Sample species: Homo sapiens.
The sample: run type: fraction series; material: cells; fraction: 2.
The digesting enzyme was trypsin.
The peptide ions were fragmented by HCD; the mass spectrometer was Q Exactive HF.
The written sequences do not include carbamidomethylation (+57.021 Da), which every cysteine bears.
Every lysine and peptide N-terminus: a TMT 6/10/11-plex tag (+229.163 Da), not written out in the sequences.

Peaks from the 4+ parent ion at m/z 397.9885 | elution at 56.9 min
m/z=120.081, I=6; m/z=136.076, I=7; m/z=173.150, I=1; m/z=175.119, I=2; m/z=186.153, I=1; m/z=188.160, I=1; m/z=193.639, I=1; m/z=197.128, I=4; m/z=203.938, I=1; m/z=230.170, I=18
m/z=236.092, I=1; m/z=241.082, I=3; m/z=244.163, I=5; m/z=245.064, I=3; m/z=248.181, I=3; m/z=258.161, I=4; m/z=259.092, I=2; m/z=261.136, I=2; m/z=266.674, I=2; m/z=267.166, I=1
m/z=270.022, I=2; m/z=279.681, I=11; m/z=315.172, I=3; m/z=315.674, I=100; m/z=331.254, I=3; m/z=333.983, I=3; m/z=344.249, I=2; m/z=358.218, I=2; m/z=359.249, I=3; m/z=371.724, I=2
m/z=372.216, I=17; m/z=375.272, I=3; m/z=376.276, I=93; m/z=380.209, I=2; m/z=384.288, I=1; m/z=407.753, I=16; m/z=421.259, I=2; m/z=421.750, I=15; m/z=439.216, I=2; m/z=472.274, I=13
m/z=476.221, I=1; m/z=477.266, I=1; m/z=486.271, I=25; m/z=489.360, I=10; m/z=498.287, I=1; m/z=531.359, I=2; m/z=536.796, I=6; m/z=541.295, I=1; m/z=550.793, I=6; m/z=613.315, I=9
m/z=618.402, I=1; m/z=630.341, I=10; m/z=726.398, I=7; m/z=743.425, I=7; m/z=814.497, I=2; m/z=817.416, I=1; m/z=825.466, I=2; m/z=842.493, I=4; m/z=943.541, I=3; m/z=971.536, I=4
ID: REDLVEEIK - almost certain, 99%
Elemental formula: C64[13C]8H123N15[15N]2O22 | Calculated mass: 1587.9238 Da | Cleavages seen: 8 of 8 | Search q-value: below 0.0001 | Organism: Homo sapiens | Precursor neutral mass: 1587.925 Da | Stretches of unproven order: none
Annotation: y1 (376.276) | y2 (489.360) | y3 (618.402) | b1^2 (193.639) | b2^2 (258.161) | b3 (630.341) | b3^2 (315.674) | b4 (743.425) | b4^2 (372.216) | b5 (842.493) | b5^2 (421.750) | b6 (971.536) | b6^2 (486.271) | b7^2 (550.793) | y1-NH3 (359.249) | b2-NH3 (498.287) | b3-NH3 (613.315) | b4-NH3 (726.398) | b5-NH3 (825.466) | b6-H2O^2 (477.266) | a5 (814.497) | a6 (943.541) | int EE-H2O (241.082) | int EE (259.092) | tag ion (230.170)